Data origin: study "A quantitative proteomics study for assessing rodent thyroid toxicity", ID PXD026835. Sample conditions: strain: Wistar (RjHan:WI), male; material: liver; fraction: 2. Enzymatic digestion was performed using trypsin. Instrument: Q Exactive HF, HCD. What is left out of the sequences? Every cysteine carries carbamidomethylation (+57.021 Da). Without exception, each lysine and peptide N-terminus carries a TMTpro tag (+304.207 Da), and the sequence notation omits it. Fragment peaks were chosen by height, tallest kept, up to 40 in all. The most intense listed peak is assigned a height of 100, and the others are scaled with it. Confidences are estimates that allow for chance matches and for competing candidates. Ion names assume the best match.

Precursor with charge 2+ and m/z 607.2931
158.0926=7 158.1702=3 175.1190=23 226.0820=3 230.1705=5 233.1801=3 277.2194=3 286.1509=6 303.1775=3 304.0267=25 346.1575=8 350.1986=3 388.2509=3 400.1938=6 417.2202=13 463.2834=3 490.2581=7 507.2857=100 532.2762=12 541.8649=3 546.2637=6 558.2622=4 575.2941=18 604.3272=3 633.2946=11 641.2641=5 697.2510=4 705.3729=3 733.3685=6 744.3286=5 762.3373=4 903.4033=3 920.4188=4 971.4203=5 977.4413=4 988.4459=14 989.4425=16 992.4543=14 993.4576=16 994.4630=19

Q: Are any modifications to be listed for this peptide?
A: Yes, the peptide is modified: oxidation on M1.

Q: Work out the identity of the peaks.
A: [(175.1190, "y1"), (303.1775, "y2"), (417.2202, "y3"), (546.2637, "y4"), (633.2946, "y5"), (762.3373, "y6"), (158.0926, "y1-NH3"), (286.1509, "y2-NH3"), (400.1938, "y3-NH3"), (744.3286, "y6-H2O"), (604.3272, "b3-CH4SO"), (733.3685, "b4-CH4SO"), (575.2941, "precursor-CH4SO^2")]

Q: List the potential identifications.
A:
1) M[Oxidation]ESENQR (99%)

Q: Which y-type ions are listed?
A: y1, y2, y3, y4, y5 and y6.

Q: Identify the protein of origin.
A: Coiled-coil-helix-coiled-coil-helix domain containing 3 (Chchd3, A0A8I6AD55), residues 77 to 83; the same sequence is also encoded elsewhere (other genes: 1).